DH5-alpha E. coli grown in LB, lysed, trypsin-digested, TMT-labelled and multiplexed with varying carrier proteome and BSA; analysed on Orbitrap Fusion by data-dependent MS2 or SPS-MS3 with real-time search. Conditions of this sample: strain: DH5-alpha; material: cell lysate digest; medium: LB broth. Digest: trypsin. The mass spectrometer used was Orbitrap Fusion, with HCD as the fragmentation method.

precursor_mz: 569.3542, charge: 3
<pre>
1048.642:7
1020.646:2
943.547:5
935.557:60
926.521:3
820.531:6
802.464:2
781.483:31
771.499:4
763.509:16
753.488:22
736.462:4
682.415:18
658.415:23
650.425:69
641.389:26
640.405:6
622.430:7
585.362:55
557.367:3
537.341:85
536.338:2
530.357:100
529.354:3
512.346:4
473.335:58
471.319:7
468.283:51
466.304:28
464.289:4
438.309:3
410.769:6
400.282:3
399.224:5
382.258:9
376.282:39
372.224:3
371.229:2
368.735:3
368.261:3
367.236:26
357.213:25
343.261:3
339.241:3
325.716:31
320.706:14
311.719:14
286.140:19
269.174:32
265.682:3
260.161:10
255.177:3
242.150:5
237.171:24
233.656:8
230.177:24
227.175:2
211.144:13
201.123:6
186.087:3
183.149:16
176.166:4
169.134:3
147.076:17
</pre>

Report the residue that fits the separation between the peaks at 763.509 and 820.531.
The peaks are 57.022 apart, matching glycine (G) with residue mass 57.021.

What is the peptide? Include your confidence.
[+229.1629]-HVAILGDLQGPK[+229.1629]
Confidence: confident, 99%

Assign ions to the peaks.
internal QG = 186.087, internal IL = 227.175, b2++ = 233.656, y2++ = 237.171, internal LQ = 242.150, y3++ = 265.682, b3++ = 269.174, b4++ = 325.716, a1 = 339.241, b1 = 367.236, y1 = 376.282, b5++ = 382.258, b6++ = 410.769, a2 = 438.309, b2 = 466.304, b7++ = 468.283, y2 = 473.335, y3-H2O = 512.346, y3 = 530.357, b3 = 537.341, y9++ = 585.362, a4 = 622.430, y4-H2O = 640.405, y4-NH3 = 641.389, b4 = 650.425, y4 = 658.415, b5 = 763.509, y5 = 771.499, b6 = 820.531, y7-NH3 = 926.521, b7 = 935.557, y7 = 943.547, a8 = 1020.646, b8 = 1048.642

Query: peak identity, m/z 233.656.
Peak at m/z 233.656, assigned b2++: the first 2 residues (HV), charge 2+.

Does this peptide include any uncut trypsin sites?
It has none.